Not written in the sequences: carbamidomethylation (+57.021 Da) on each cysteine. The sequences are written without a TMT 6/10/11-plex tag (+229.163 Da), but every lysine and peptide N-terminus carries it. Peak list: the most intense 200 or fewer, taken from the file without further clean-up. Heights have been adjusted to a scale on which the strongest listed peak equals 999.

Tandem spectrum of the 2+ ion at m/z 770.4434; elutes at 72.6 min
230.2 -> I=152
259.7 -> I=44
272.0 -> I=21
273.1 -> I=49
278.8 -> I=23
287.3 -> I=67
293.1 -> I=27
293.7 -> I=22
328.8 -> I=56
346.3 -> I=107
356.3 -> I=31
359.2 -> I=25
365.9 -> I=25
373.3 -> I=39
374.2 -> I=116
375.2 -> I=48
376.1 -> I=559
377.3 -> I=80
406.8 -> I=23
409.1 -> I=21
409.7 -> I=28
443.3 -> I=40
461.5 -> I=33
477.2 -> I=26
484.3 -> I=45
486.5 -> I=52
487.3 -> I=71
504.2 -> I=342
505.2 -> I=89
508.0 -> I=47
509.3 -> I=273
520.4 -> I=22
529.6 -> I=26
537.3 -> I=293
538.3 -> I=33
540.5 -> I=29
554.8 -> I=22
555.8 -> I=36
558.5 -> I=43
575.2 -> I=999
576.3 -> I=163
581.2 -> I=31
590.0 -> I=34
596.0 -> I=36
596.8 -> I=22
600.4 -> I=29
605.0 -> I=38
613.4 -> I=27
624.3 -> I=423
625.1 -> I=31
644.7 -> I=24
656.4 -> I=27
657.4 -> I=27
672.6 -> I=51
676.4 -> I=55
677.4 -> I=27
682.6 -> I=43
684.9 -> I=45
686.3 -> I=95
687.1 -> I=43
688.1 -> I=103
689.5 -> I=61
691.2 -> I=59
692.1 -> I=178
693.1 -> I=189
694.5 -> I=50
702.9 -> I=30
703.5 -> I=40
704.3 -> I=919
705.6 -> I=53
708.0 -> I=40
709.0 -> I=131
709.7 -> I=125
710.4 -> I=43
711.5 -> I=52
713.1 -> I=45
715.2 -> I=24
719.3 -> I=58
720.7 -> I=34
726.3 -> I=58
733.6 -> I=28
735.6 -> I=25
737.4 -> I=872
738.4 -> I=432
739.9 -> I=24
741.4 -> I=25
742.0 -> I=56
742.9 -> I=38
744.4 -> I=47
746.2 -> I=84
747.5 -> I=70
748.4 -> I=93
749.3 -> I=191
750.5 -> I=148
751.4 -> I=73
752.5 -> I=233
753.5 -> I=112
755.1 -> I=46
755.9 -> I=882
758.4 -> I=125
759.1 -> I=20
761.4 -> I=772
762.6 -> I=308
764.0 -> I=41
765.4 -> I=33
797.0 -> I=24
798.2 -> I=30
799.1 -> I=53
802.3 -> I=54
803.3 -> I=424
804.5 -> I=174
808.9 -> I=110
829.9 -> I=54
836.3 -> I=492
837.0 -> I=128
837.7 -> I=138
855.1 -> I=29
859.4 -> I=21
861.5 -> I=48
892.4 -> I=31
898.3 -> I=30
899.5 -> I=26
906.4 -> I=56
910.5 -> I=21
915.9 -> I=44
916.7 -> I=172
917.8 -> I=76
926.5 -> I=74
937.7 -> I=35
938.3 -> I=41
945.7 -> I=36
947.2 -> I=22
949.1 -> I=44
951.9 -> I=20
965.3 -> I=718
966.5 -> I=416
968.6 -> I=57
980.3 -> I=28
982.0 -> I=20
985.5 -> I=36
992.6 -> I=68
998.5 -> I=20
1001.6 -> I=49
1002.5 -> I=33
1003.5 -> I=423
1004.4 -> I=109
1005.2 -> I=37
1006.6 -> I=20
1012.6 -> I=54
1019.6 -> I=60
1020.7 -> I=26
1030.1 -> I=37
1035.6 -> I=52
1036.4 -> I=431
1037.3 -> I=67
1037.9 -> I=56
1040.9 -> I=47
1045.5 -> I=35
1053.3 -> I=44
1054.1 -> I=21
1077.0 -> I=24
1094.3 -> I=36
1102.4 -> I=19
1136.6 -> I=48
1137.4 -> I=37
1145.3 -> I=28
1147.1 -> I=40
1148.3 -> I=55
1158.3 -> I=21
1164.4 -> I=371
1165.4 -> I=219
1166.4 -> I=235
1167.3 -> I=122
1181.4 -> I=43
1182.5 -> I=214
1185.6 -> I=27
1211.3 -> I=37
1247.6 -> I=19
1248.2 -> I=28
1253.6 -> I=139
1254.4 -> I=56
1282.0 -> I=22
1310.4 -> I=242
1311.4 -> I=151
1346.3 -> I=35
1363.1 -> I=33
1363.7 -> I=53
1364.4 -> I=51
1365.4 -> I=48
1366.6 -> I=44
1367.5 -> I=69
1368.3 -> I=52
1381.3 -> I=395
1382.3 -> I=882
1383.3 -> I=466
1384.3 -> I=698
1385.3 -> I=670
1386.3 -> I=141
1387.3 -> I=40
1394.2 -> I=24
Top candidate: GSYSLVEAQK (0.99)
PTMs: only the fixed ones | Formula: C63[13C]8H116N14[15N]2O21 | Calculated monoisotopic mass: 1538.8710 Da | Precursor error: +0.8 ppm | Explained intensity: 43% | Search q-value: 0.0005 | Precursor neutral mass: 1538.872 Da
Fragment assignments:
m/z 376.1: y1 +K
m/z 504.2: y2 +Q
m/z 575.2: y3 +A
m/z 704.3: y4 +E
m/z 803.3: y5 +V
m/z 1003.5: y7 +SL
m/z 1166.4: y8 +Y
m/z 1253.6: y9 +S
m/z 374.2: b2 +GS
m/z 537.3: b3 +Y
m/z 624.3: b4 +S
m/z 737.4: b5 +L
m/z 836.3: b6 +V
m/z 965.3: b7 +E
m/z 1036.4: b8 +A
m/z 1164.4: b9 +Q
m/z 686.3: y4-H2O
m/z 761.4: precursor-H2O++
m/z 505.2: y2 13C
m/z 538.3: b3 13C
m/z 576.3: y3 13C
m/z 625.1: b4 13C
m/z 738.4: b5 13C
m/z 966.5: b7 13C
m/z 1004.4: y7 13C
m/z 1037.3: b8 13C
m/z 1165.4: b9 13C
m/z 1167.3: y8 13C
m/z 1254.4: y9 13C

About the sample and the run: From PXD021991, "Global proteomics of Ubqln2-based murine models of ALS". The study's record names Homo sapiens and Mus musculus. Recorded for this sample: material: hippocampus; tmt channels: Ubqln2 knockout and wild type littermates mixed; method: TMT10-plex SPS-MS3, Orbitrap Fusion; fraction: 7. Cleaved with trypsin. Fragmentation | CID. Fragment m/z values are accurate only to about 0.5.